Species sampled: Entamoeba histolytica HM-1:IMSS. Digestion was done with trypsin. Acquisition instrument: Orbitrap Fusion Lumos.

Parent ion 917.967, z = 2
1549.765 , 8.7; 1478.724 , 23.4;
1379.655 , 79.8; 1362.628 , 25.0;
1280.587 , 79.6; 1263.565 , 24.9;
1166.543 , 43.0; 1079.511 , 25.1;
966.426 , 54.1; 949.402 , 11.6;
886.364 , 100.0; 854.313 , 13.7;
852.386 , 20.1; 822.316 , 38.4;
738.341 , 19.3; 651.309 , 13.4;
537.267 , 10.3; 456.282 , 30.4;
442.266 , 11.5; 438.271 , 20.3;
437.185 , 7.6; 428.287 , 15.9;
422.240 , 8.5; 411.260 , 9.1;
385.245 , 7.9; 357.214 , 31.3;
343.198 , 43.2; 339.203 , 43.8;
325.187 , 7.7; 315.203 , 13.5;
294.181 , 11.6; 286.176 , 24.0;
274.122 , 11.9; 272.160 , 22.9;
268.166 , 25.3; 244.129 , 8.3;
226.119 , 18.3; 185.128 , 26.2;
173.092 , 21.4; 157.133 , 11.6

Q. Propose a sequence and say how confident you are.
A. IATAVVNSINNSNDQFK
Estimated confidence: secure
Alternatives: -

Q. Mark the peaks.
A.
- 157.133: a(2)
- 173.092: int AT
- 185.128: b(2)
- 226.119: int ATA-H2O
- 244.129: int ATA
- 268.166: b(3)-H2O
- 272.160: int TAV
- 286.176: b(3)
- 294.181: y(2)
- 339.203: b(4)-H2O
- 343.198: int ATAV
- 357.214: b(4)
- 422.240: y(3)
- 428.287: a(5)
- 438.271: b(5)-H2O
- 456.282: b(5)
- 537.267: y(4)
- 651.309: y(5)
- 738.341: y(6)
- 852.386: y(7)
- 949.402: y(8)-NH3
- 966.426: y(8)
- 1079.511: y(9)
- 1166.543: y(10)
- 1263.565: y(11)-NH3
- 1280.587: y(11)
- 1362.628: y(12)-NH3
- 1379.655: y(12)
- 1478.724: y(13)
- 1549.765: y(14)

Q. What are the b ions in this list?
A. b2, b3, b4 and b5.

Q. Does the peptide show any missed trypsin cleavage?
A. Missed sites: 0.

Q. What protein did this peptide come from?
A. Sulfotransferase, putative (EHI_197340, C4LVF0), residues 172 to 188.